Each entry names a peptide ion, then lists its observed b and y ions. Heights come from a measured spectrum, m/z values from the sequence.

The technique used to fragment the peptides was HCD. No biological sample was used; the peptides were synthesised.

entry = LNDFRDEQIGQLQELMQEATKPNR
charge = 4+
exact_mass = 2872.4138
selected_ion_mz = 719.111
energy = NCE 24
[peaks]
871.946=100% y15(2+),722.864=90% y12(2+),779.406=61% y13(2+),658.835=53% y11(2+),715.357=51% b12(2+),882.770=37% y22(3+)
1018.459=35% b8,509.733=31% b8(2+),920.784=31% y23(3+),594.314=22% y10(2+),928.488=22% y16(2+),843.436=18% y14(2+)
844.427=18% y21(3+),228.134=16% b2,566.275=14% b9(2+),1131.543=12% b9,386.215=10% y3,519.940=10% y13(3+)
537.772=10% y9(2+),1188.564=10% b10,581.633=8% y15(3+),175.119=6% y1,686.394=6% y6,890.400=6% b7
343.161=4% b3,482.245=4% y12(3+),646.331=4% b5,943.496=4% y8,1316.623=4% b11,472.251=2% y8(2+)
795.404=2% y20(3+)

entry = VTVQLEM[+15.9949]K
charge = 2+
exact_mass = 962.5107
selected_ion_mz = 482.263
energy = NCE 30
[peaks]
763.402=100% y6,201.123=74% b2,664.333=65% y5,864.450=61% y7,536.275=60% y4,294.148=35% y2
382.205=20% y6(2+),423.191=18% y3,147.113=10% y1,432.728=6% y7(2+),332.670=5% y5(2+),428.250=2% b4

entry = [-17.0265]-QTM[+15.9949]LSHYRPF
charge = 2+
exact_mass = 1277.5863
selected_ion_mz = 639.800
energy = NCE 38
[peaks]
806.394=100% y6,582.303=92% y4,719.362=77% y5,263.139=62% y2,360.122=46% b3,360.185=42% y5(2+)
419.240=39% y3,403.701=25% y6(2+),919.478=22% y7,460.243=5% y7(2+),508.735=3% b8(2+),560.238=3% b5
697.297=3% b6,213.087=2% b2,473.206=2% b4,533.761=2% y8(2+),557.261=2% b9(2+),584.284=1% y9(2+)
860.361=1% b7,1016.462=1% b8

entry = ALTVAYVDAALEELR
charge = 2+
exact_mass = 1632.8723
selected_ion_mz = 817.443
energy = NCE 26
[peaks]
1178.605=100% y10,1249.642=87% y11,916.473=83% y8,1015.542=75% y9,286.176=57% b3,456.282=38% b5
385.245=29% b4,730.409=27% y6,801.446=27% y7,546.288=26% y4,659.372=25% y5,185.128=23% b2
619.345=19% b6,1348.711=15% y12,417.246=13% y3,288.203=12% y2,175.119=9% y1,1449.758=8% y13
718.413=7% b7,589.806=4% y10(2+),725.383=4% y13(2+),625.325=3% y11(2+),674.859=3% y12(2+),833.440=3% b8
904.477=3% b9,975.515=3% b10,508.275=1% y9(2+)

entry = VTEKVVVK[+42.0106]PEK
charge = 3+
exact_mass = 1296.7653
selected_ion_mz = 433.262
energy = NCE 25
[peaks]
599.856=100% y10(2+),373.208=31% y3,549.332=23% y9(2+),147.113=22% y1,543.314=22% y4,642.382=19% y5
741.451=19% y6,840.519=16% y7,484.811=14% y8(2+),557.329=11% b5,656.398=11% b6,201.123=10% b2
458.261=9% b4,272.160=6% y4(2+),755.466=6% b7,968.614=4% y8,321.695=3% y5(2+),371.229=1% y6(2+)

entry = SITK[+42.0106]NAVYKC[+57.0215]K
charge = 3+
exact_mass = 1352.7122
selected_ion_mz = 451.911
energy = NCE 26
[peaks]
577.305=100% y9(2+),882.450=17% y7,598.302=15% y4,201.123=12% b2,526.781=11% y8(2+),307.143=8% y2
768.407=6% y6,435.238=5% y3,697.370=5% y5,441.729=3% y7(2+),147.113=2% y1,633.847=2% y10(2+)